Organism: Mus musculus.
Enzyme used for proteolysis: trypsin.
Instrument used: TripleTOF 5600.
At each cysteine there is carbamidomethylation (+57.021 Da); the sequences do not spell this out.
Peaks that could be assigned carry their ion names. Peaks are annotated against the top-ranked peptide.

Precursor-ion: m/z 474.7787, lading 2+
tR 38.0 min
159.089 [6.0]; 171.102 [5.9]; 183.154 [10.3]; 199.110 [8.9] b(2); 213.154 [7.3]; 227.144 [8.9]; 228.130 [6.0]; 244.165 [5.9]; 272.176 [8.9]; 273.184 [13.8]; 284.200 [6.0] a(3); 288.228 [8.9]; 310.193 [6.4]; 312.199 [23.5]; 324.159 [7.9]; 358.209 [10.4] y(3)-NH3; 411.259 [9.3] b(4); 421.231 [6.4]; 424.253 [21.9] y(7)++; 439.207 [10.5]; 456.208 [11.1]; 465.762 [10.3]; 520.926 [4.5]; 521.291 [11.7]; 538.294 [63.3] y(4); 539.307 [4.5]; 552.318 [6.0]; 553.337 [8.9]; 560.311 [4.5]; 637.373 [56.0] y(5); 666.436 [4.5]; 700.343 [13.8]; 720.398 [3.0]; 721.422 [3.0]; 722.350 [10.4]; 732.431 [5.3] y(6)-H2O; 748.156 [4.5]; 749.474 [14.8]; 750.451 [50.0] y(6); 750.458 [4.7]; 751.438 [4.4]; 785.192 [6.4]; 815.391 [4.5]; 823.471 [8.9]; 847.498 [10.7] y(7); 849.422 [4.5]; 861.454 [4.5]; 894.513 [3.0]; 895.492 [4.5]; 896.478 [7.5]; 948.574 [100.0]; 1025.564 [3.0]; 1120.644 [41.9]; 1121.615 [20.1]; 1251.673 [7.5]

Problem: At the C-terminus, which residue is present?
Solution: R = arginine.

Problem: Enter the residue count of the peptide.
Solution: 8 residues.

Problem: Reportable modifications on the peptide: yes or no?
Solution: No, none to report.

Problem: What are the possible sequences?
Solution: TPLVYSLR
Confidence: 98%
Runners-up: nothing close

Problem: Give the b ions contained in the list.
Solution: b2 and b4.

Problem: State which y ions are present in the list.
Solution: y4, y5, y6 and y7.